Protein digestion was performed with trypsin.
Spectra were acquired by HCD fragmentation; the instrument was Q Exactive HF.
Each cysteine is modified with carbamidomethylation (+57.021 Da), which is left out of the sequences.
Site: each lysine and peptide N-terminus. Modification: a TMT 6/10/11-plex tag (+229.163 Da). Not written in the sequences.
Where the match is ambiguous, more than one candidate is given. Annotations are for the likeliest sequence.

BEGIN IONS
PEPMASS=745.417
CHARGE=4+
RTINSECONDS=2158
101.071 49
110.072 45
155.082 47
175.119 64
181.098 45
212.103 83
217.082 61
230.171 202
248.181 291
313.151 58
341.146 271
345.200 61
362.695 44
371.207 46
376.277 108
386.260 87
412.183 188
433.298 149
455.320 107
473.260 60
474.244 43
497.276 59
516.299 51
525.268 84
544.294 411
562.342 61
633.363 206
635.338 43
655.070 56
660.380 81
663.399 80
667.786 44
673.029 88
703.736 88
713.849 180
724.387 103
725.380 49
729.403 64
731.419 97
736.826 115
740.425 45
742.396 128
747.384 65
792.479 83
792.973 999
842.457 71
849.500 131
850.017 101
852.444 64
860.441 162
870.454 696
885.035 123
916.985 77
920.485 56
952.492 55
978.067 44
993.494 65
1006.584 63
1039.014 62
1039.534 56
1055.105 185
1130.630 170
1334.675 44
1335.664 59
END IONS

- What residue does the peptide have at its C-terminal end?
  Residue: lysine (K).

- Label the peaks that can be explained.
  m/z 376.28: y(1) +K
m/z 433.30: y(2) +G
m/z 562.34: y(3) +E
m/z 920.49: y(7)
m/z 1130.63: y(9) +PL
m/z 792.97: y(11)²⁺ +PK
m/z 885.04: y(13)²⁺ +AL
m/z 978.07: y(15)²⁺ +GE
m/z 1006.58: y(16)²⁺ +G
m/z 1055.11: y(17)²⁺ +P
m/z 703.74: y(17)³⁺
m/z 473.26: b(2) +EN
m/z 544.29: b(3) +A
m/z 742.40: b(5) +PT
m/z 870.45: b(6) +Q
m/z 724.39: b(5)-H2O
m/z 852.44: b(6)-H2O
m/z 516.30: a(3)
m/z 842.46: a(6)
m/z 155.08: internal PG
m/z 212.10: internal PGG
m/z 341.15: internal PGGE
m/z 412.18: internal PGGEA
m/z 455.32: internal PK
m/z 525.27: internal PGGEAL
m/z 101.07: immonium Q
m/z 230.17: tag ion

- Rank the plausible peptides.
  ENAPTQPGGEALPKPLAGETEGK, 0.99

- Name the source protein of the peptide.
  Zinc fingers and homeoboxes protein 3 (Zhx3, Q80Z36), residues 199 to 221.

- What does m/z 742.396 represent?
  m/z 742.396 = b(5); the first 5 residues (ENAPT), charge 1+.